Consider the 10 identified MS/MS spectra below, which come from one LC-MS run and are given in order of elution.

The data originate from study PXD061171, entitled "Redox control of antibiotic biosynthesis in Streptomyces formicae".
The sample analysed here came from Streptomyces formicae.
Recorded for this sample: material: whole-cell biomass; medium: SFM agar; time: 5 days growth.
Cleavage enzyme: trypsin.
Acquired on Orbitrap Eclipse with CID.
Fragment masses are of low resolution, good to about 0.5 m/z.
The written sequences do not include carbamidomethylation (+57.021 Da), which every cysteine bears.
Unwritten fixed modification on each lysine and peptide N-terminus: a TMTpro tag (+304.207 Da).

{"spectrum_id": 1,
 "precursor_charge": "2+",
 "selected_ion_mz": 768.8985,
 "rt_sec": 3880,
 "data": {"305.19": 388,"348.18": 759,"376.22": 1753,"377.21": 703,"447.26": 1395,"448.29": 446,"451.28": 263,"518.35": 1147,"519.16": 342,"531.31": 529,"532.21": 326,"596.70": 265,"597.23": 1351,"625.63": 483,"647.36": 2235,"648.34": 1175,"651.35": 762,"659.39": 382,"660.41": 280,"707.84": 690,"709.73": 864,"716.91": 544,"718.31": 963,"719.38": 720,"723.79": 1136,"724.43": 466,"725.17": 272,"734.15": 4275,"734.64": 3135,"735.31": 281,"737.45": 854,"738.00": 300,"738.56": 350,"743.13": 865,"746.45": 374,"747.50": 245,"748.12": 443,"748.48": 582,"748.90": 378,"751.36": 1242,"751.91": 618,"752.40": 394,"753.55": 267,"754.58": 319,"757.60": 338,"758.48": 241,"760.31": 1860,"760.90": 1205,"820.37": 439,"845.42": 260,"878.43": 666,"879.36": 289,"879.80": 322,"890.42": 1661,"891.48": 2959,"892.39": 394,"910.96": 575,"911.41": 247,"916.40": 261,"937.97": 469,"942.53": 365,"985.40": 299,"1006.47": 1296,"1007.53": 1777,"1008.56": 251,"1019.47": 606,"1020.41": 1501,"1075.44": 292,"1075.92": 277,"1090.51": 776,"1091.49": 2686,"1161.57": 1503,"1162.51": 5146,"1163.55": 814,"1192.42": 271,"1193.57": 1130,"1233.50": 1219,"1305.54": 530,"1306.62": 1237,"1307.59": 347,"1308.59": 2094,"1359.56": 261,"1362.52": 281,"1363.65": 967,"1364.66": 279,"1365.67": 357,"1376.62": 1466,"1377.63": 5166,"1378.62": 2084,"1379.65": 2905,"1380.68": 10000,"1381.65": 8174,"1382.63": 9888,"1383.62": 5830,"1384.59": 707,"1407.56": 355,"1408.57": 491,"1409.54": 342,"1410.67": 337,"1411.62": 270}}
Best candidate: AAAEACQWIGR
ID confidence: good, 90%
Peak identities:
| m/z | ion |
|---|---|
| 348.18 | a1 |
| 376.22 | b1 |
| 447.26 | b2 |
| 448.29 | b2 iso1 |
| 518.35 | b3 |
| 519.16 | b3 iso1 |
| 531.31 | y4 |
| 647.36 | b4 |
| 648.34 | b4 iso1 |
| 659.39 | y5 |
| 718.31 | b5 |
| 878.43 | b6 |
| 879.36 | b6 iso1 |
| 890.42 | y7 |
| 1006.47 | b7 |
| 1019.47 | y8 |
| 1090.51 | y9 |
| 1161.57 | y10 |

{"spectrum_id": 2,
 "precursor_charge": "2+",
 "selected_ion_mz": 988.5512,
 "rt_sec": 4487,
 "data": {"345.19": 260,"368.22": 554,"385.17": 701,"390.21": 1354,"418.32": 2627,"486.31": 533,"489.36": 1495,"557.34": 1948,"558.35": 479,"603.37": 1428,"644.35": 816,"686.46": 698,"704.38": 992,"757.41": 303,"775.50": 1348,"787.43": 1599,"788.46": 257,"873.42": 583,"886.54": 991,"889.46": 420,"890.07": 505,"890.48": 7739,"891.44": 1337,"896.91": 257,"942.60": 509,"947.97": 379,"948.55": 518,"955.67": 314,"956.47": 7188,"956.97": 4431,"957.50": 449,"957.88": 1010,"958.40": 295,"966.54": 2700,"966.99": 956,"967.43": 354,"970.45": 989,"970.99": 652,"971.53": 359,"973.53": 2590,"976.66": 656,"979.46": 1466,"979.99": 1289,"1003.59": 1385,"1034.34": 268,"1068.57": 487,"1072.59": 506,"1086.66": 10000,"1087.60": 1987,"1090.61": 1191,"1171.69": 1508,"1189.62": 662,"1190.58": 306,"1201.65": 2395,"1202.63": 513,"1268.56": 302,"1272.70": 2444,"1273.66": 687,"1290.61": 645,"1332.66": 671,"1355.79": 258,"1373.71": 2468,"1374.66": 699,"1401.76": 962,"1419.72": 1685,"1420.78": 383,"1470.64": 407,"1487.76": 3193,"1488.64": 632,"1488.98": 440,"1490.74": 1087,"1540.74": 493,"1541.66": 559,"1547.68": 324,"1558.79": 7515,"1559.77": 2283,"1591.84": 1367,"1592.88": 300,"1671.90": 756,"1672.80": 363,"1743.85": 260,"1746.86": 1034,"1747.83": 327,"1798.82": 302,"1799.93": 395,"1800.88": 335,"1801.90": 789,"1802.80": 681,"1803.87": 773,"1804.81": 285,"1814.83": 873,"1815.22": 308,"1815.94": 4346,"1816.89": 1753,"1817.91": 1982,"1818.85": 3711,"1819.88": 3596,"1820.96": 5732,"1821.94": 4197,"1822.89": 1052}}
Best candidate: LANTADLSVTEATPLR
ID confidence: firm, 99%
Peak identities:
| m/z | ion |
|---|---|
| 368.22 | y3-NH3 |
| 385.17 | y3 |
| 390.21 | a1 |
| 418.32 | b1 |
| 486.31 | y4 |
| 489.36 | b2 |
| 557.34 | y5 |
| 558.35 | y5 iso1 |
| 603.37 | b3 |
| 704.38 | b4 |
| 757.41 | b5-H2O |
| 775.50 | b5 |
| 787.43 | y7 |
| 788.46 | y7 iso1 |
| 873.42 | b6-NH3 |
| 886.54 | y8 |
| 890.48 | b6 |
| 891.44 | b6 iso1 |
| 956.47 | y9-NH3 |
| 973.53 | y9 |
| 979.46 | precursor-H2O++ |
| 1003.59 | b7 |
| 1068.57 | y10-H2O |
| 1072.59 | b8-H2O |
| 1086.66 | y10 |
| 1087.60 | y10 iso1 |
| 1090.61 | b8 |
| 1171.69 | b9-H2O |
| 1189.62 | b9 |
| 1190.58 | b9 iso1 |
| 1201.65 | y11 |
| 1202.63 | y11 iso1 |
| 1272.70 | y12 |
| 1290.61 | b10 |
| 1355.79 | y13-H2O |
| 1373.71 | y13 |
| 1374.66 | y13 iso1 |
| 1401.76 | b11-H2O |
| 1419.72 | b11 |
| 1420.78 | b11 iso1 |
| 1470.64 | y14-NH3 |
| 1487.76 | y14 |
| 1488.64 | y14 iso1 |
| 1490.74 | b12 |
| 1540.74 | y15-H2O |
| 1558.79 | y15 |
| 1559.77 | y15 iso1 |
| 1591.84 | b13 |
| 1592.88 | b13 iso1 |
| 1671.90 | b14-NH3 |
| 1672.80 | b14-NH3 iso1 |
| 1801.90 | b15 |
| 1802.80 | b15 iso1 |

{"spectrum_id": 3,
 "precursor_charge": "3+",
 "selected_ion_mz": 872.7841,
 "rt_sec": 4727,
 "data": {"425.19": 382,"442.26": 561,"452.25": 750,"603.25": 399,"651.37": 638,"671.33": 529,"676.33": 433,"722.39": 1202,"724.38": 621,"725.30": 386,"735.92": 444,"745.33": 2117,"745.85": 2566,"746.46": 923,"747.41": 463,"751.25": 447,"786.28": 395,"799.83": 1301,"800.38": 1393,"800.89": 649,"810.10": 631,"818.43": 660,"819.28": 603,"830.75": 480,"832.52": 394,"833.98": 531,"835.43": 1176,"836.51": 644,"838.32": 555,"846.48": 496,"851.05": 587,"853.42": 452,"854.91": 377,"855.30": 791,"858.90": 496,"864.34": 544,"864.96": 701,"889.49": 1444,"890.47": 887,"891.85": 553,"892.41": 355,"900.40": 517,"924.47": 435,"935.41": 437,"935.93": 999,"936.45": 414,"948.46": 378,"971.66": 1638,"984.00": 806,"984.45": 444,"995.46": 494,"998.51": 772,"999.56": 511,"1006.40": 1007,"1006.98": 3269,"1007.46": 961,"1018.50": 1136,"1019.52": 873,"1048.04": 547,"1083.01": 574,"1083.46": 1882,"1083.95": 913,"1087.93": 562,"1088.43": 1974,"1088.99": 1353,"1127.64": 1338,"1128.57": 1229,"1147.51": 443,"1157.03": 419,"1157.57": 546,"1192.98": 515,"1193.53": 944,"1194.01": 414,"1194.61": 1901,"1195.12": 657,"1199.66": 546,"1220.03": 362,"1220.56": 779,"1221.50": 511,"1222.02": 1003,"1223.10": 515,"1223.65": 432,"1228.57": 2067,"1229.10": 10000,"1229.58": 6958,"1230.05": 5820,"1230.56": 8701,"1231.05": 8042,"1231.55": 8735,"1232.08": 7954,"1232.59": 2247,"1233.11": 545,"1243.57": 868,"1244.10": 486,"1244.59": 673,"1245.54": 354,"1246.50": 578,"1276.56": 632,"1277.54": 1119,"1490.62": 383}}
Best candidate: FAQALYEGREEEAAAAYPLGR
ID confidence: good, 90%
Peak identities:
| m/z | ion |
|---|---|
| 425.19 | y4-NH3 |
| 442.26 | y4 |
| 452.25 | b1 |
| 651.37 | b3 |
| 676.33 | y6 |
| 722.39 | b4 |
| 745.85 | y14++ |
| 799.83 | b11++ |
| 835.43 | b5 |
| 836.51 | b5 iso1 |
| 889.49 | y9 |
| 890.47 | y9 iso1 |
| 935.93 | b14++ |
| 998.51 | b6 |
| 999.56 | b6 iso1 |
| 1006.98 | b16++ |
| 1018.50 | y10 |
| 1019.52 | y10 iso1 |
| 1083.46 | y20++ |
| 1088.43 | b17++ |
| 1127.64 | b7 |
| 1147.51 | y11 |
| 1193.53 | b19++ |
| 1222.02 | b20++ |
| 1276.56 | y12 |

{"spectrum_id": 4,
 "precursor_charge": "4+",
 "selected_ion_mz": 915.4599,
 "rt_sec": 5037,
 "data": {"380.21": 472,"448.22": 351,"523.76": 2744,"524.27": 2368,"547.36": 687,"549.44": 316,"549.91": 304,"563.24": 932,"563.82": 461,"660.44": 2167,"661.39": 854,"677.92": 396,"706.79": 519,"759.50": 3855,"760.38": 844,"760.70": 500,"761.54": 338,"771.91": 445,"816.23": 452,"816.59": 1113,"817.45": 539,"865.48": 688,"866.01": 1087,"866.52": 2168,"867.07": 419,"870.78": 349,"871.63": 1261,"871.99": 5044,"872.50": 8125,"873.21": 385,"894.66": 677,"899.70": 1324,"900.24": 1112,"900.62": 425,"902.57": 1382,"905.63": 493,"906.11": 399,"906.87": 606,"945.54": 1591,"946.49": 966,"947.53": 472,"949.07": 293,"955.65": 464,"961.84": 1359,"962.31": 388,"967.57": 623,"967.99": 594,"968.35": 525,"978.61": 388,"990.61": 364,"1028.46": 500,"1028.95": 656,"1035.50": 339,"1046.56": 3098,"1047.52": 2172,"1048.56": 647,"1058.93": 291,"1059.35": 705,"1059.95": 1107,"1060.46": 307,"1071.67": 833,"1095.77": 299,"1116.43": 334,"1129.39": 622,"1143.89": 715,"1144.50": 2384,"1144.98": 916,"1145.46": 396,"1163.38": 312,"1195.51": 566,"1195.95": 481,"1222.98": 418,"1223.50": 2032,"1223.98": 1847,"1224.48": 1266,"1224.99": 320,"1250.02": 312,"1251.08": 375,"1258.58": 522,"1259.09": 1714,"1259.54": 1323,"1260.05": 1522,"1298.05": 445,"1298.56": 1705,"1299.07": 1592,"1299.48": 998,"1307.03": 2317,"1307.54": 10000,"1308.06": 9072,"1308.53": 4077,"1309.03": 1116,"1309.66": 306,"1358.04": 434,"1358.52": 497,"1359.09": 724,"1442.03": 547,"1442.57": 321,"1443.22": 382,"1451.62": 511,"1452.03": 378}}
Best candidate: LELVGETPAGTGIYTIESTHYSGQCLEATTR
ID confidence: good, 90%
Peak identities:
| m/z | ion |
|---|---|
| 448.22 | y4 |
| 547.36 | b2 |
| 660.44 | b3 |
| 661.39 | b3 iso1 |
| 759.50 | b4 |
| 760.38 | b4 iso1 |
| 816.59 | b5 |
| 817.45 | b5 iso1 |
| 871.99 | y24+++ |
| 945.54 | b6 |
| 946.49 | b6 iso1 |
| 978.61 | y8 |
| 1035.50 | y9 |
| 1046.56 | b7 |
| 1047.52 | b7 iso1 |
| 1058.93 | y18++ |
| 1144.50 | y20++ |
| 1223.50 | y22++ |
| 1259.09 | y23++ |
| 1307.54 | y24++ |

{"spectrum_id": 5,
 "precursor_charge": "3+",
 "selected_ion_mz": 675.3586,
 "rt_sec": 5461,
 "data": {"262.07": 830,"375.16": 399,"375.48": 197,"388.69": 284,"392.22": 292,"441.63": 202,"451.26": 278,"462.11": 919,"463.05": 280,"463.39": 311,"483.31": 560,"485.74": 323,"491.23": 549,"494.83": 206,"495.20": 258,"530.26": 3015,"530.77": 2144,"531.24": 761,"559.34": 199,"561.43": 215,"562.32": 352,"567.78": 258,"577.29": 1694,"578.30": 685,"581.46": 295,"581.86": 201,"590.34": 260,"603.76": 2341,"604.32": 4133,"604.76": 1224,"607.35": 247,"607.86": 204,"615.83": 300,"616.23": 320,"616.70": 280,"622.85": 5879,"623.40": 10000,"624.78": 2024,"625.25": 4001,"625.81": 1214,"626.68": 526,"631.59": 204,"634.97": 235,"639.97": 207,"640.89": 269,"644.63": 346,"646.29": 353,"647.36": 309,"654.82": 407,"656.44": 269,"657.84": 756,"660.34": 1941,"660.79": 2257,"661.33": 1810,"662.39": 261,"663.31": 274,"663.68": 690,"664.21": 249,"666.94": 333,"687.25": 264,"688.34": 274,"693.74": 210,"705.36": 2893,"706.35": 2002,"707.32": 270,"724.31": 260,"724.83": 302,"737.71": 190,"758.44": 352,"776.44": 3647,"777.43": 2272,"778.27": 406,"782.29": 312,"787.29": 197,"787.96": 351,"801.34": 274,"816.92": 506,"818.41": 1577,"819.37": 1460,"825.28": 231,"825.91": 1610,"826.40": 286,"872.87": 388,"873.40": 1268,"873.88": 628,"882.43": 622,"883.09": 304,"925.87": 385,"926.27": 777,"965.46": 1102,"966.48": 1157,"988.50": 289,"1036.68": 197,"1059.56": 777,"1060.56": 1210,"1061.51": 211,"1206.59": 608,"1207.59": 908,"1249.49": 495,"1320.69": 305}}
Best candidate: SVGLDPDAFIQDSLSR
ID confidence: firm, 99%
Peak identities:
| m/z | ion |
|---|---|
| 262.07 | y2 |
| 375.16 | y3 |
| 392.22 | b1 |
| 462.11 | y4 |
| 463.05 | y4 iso1 |
| 463.39 | a2 |
| 483.31 | y8++ |
| 491.23 | b2 |
| 530.26 | b8++ |
| 577.29 | y5 |
| 578.30 | y5 iso1 |
| 604.32 | b9++ |
| 625.25 | y11++ |
| 660.79 | b10++ |
| 688.34 | y6-NH3 |
| 705.36 | y6 |
| 776.44 | b5 |
| 777.43 | b5 iso1 |
| 801.34 | y7-NH3 |
| 818.41 | y7 |
| 825.91 | b13++ |
| 873.40 | b6 |
| 965.46 | y8 |
| 988.50 | b7 |
| 1059.56 | b8 |
| 1206.59 | b9 |

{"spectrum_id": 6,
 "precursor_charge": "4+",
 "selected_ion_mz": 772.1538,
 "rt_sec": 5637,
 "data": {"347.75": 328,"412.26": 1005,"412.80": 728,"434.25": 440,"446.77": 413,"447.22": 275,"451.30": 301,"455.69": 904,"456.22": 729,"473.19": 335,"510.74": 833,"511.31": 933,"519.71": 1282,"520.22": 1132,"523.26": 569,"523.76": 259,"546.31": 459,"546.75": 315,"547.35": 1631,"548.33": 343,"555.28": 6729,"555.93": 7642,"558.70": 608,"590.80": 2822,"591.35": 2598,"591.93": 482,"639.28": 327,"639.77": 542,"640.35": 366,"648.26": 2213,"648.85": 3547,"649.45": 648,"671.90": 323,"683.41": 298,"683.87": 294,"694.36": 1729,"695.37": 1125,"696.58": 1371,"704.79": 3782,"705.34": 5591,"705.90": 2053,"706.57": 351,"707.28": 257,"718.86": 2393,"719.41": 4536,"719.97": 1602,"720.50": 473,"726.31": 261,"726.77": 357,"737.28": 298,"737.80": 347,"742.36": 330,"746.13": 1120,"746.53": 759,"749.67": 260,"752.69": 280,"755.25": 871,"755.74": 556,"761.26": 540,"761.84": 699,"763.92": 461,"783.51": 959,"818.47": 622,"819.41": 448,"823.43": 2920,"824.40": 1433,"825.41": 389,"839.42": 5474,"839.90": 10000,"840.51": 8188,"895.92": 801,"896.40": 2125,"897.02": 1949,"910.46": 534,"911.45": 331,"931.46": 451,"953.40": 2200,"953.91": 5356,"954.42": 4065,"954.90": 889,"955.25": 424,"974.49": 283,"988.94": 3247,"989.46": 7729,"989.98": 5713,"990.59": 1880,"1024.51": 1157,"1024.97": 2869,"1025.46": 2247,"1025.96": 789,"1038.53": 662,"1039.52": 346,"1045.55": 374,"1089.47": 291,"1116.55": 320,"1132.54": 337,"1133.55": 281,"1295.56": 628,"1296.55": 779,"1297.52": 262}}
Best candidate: ELFESQAADIIQPDVGHIGGIWETR
ID confidence: firm, 99%
Peak identities:
| m/z | ion |
|---|---|
| 412.26 | b4++ |
| 434.25 | b1 |
| 547.35 | b2 |
| 548.33 | b2 iso1 |
| 591.35 | y4 |
| 694.36 | b3 |
| 718.86 | y13++ |
| 755.25 | y21+++ |
| 818.47 | y7 |
| 823.43 | b4 |
| 824.40 | b4 iso1 |
| 839.90 | y15++ |
| 896.40 | y16++ |
| 910.46 | b5 |
| 911.45 | b5 iso1 |
| 953.91 | y17++ |
| 989.46 | y18++ |
| 1024.97 | y19++ |
| 1038.53 | b6 |
| 1039.52 | b6 iso1 |
| 1295.56 | b9 |

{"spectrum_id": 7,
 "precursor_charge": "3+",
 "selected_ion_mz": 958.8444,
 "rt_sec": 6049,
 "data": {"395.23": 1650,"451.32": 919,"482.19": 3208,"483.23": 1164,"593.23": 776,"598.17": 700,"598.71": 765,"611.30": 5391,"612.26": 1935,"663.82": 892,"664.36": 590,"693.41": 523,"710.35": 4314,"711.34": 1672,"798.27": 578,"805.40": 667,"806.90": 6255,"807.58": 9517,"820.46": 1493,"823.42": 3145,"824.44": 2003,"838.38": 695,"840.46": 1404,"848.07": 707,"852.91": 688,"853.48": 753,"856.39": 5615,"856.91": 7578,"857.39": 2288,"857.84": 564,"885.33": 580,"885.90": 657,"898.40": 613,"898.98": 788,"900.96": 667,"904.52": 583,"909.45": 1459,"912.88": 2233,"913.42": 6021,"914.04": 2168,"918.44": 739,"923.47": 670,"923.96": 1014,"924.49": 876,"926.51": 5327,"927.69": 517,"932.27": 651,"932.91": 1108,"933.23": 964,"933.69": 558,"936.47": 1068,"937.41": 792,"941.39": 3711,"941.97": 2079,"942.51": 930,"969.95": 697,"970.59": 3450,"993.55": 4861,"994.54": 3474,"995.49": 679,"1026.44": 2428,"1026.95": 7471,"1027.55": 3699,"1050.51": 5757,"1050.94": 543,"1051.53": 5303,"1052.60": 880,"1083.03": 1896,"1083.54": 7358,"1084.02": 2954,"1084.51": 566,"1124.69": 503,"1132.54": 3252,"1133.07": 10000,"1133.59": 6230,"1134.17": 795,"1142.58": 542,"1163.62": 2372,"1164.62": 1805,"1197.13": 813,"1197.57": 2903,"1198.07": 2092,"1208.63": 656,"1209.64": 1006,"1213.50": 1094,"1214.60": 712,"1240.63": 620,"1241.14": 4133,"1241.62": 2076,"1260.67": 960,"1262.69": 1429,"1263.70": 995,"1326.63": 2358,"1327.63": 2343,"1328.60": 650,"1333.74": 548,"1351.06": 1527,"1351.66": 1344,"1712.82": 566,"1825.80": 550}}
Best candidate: SM[+15.9949]TTVNTSAISQAVIGGLLVESGYR
ID confidence: firm, 99%
Peak identities:
| m/z | ion |
|---|---|
| 395.23 | y3 |
| 482.19 | y4 |
| 483.23 | y4 iso1 |
| 593.23 | y5-H2O |
| 611.30 | y5 |
| 612.26 | y5 iso1 |
| 663.82 | b10++ |
| 693.41 | y6-NH3 |
| 710.35 | y6 |
| 711.34 | y6 iso1 |
| 805.40 | y7-H2O |
| 806.90 | b13++ |
| 823.42 | y7 |
| 824.44 | y7 iso1 |
| 840.46 | b5 |
| 856.91 | b14++ |
| 913.42 | b15++ |
| 918.44 | y8-H2O |
| 926.51 | a6 |
| 936.47 | y8 |
| 941.39 | b16++ |
| 969.95 | b17++ |
| 993.55 | y9 |
| 994.54 | y9 iso1 |
| 1026.95 | b18++ |
| 1027.55 | a7 |
| 1050.51 | y10 |
| 1083.54 | b19++ |
| 1133.07 | b20++ |
| 1142.58 | b8 |
| 1163.62 | y11 |
| 1164.62 | y11 iso1 |
| 1197.57 | b21++ |
| 1213.50 | b9 |
| 1214.60 | b9 iso1 |
| 1241.14 | b22++ |
| 1260.67 | b23-H2O++ or b23-NH3++ |
| 1262.69 | y12 |
| 1263.70 | y12 iso1 |
| 1326.63 | b10 |
| 1327.63 | b10 iso1 |
| 1333.74 | y13 |
| 1351.06 | b24++ |

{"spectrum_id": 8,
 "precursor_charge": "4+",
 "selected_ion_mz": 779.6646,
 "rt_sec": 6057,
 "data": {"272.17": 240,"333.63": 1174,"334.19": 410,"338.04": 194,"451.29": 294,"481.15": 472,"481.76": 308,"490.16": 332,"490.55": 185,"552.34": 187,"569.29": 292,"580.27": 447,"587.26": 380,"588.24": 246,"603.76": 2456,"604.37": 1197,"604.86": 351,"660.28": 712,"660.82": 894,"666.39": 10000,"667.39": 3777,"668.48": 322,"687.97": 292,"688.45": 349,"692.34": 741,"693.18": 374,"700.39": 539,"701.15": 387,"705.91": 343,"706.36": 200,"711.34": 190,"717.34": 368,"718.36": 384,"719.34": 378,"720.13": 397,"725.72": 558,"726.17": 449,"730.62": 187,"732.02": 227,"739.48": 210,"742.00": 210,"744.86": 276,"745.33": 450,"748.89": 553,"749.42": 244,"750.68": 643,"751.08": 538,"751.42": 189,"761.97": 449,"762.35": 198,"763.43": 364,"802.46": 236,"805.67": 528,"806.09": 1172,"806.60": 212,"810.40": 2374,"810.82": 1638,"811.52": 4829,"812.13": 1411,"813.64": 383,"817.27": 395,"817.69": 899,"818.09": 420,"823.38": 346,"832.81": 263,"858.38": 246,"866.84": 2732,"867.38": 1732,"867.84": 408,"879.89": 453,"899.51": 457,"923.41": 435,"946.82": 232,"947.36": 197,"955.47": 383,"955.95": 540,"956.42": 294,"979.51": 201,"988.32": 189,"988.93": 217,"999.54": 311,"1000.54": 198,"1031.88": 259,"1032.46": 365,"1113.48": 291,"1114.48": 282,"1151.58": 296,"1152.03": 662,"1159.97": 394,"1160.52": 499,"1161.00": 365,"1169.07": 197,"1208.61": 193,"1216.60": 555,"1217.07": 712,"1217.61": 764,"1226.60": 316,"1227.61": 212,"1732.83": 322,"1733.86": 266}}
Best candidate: DGSQASEQVLNWLPYSLGSIPPTVPR
ID confidence: good, 90%
Peak identities:
| m/z | ion |
|---|---|
| 272.17 | y2 |
| 333.63 | y6++ |
| 569.29 | y5 |
| 603.76 | b9++ |
| 660.82 | b10++ |
| 666.39 | y6 |
| 667.39 | y6 iso1 |
| 745.33 | b5-H2O |
| 748.89 | y14++ |
| 763.43 | b5 |
| 810.40 | b12++ |
| 866.84 | b13++ |
| 923.41 | y9 |
| 979.51 | b7 |
| 1732.83 | b13 |
| 1733.86 | b13 iso1 |

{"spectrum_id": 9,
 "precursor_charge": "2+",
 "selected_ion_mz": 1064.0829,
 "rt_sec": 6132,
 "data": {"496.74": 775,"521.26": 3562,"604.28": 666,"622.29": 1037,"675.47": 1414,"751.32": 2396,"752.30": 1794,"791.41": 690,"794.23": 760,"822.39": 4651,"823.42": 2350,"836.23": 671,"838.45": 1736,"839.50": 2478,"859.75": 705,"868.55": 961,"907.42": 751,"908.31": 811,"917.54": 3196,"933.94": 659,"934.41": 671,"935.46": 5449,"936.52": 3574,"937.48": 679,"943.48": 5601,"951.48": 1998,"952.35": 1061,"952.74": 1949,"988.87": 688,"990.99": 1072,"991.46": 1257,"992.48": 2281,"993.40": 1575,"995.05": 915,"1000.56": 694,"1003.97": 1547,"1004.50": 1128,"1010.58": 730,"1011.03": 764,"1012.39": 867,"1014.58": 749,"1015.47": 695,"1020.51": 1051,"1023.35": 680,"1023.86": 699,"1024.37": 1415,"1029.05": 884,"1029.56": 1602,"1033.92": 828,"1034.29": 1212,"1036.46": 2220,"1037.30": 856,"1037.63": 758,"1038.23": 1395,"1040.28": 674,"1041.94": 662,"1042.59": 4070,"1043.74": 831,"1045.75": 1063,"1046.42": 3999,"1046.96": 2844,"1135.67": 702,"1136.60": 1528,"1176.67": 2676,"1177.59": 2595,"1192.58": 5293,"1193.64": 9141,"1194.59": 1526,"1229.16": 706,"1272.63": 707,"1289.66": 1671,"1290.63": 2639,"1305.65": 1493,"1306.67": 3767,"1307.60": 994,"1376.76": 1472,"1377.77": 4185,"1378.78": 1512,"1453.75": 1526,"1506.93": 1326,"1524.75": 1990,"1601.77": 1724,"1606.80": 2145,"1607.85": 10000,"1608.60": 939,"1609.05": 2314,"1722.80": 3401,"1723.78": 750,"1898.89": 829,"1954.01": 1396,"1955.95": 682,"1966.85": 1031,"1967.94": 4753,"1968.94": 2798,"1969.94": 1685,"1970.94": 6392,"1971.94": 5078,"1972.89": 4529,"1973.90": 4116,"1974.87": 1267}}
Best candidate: TDTEAIGALLYASLTQR
ID confidence: firm, 99%
Peak identities:
| m/z | ion |
|---|---|
| 521.26 | b2 |
| 622.29 | b3 |
| 675.47 | y6 |
| 751.32 | b4 |
| 822.39 | b5 |
| 823.42 | b5 iso1 |
| 838.45 | y7 |
| 907.42 | a6 |
| 917.54 | b6-H2O |
| 934.41 | y8-NH3 |
| 935.46 | b6 |
| 936.52 | b6 iso1 |
| 951.48 | y8 |
| 952.35 | y8 iso1 |
| 992.48 | b7 |
| 993.40 | b7 iso1 |
| 1135.67 | y10 |
| 1176.67 | b9 |
| 1192.58 | y11 |
| 1272.63 | b10-NH3 |
| 1289.66 | b10 |
| 1305.65 | y12 |
| 1376.76 | y13 |
| 1606.80 | y15 |

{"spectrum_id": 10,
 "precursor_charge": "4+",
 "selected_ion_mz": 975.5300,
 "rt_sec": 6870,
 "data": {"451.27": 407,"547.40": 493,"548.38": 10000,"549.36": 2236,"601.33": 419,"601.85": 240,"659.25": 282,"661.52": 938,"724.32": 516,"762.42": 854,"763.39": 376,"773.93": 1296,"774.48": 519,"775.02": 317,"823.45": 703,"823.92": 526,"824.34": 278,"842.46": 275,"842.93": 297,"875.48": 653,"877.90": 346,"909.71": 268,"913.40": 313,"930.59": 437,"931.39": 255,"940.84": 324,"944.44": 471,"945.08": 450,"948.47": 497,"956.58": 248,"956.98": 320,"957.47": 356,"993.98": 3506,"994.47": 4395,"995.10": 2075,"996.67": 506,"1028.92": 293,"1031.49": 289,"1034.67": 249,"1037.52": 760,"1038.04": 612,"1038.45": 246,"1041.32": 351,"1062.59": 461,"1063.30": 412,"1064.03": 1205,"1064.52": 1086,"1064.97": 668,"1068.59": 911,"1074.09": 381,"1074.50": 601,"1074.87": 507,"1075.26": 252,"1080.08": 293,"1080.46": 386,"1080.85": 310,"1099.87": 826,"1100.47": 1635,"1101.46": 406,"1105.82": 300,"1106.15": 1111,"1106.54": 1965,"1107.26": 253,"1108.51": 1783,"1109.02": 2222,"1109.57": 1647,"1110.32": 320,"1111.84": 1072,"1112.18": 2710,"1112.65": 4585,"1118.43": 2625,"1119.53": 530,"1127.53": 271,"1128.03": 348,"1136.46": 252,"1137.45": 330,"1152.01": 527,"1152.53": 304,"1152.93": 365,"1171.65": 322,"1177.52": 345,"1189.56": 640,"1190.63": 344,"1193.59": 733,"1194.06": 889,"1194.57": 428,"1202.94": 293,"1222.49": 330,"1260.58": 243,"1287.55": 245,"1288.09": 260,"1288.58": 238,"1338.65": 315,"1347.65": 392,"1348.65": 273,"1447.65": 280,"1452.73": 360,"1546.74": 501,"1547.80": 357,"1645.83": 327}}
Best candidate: AIADAEVNIDMVVQNVSAASTGLTDISFTLPK
ID confidence: firm, 99%
Peak identities:
| m/z | ion |
|---|---|
| 451.27 | y1 |
| 548.38 | y2 |
| 549.36 | y2 iso1 |
| 661.52 | y3 |
| 762.42 | y4 |
| 763.39 | y4 iso1 |
| 773.93 | b12++ |
| 875.48 | b6 |
| 956.98 | y16++ |
| 994.47 | b16++ |
| 996.67 | y6 |
| 1064.03 | y18++ or b18-H2O++ |
| 1099.87 | b19-H2O++ |
| 1109.02 | b19++ |
| 1194.06 | b21-H2O++ or b21-NH3++ |
| 1447.65 | b11 |
| 1546.74 | b12 |
| 1547.80 | b12 iso1 |
| 1645.83 | b13 |